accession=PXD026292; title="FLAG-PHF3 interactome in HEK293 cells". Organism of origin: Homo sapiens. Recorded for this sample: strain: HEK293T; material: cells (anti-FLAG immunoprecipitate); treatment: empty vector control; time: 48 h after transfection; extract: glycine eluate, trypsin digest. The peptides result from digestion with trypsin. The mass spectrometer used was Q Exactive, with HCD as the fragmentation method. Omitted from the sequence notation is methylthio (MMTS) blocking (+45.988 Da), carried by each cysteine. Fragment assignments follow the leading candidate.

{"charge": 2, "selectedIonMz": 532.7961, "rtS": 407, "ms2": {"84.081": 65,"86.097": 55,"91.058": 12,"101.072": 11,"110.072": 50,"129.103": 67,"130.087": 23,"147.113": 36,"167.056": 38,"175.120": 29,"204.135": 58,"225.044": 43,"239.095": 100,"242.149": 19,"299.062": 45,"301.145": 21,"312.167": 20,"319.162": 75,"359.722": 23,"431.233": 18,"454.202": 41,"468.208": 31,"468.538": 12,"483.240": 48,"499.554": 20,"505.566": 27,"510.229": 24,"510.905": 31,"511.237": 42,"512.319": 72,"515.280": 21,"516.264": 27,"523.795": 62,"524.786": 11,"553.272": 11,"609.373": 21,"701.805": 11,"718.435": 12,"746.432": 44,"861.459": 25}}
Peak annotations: 147.113 (y1 +K), 204.135 (y2 +G), 319.162 (y3 +N[Deamidated]), 553.272 (y5 +PH), 512.319 (b4), 609.373 (b5 +P), 746.432 (b6 +H), 861.459 (b7 +N[Deamidated]), 431.233 (b7^2+), 129.103 (y1-H2O), 130.087 (y1-NH3), 718.435 (a6), 523.795 (prec-H2O^2+), 84.081 (immonium K-NH3), 86.097 (immonium L/I), 110.072 (immonium H)
Peptide call: RILEPHN[Deamidated]GK [0.99]
Elemental formula: C46H77N15O14; Monoisotopic mass: 1063.5774 Da; Precursor error: +0.2 ppm; Share of listed intensity explained: 50%; Backbone bonds with an ion: 5 of 8; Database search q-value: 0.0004; From protein: Tyrosine-protein phosphatase non-receptor type 1 (PTPN1, P18031); Location: 315-323; Observed mass: 1063.578 Da; Order taken from the database: R1-E4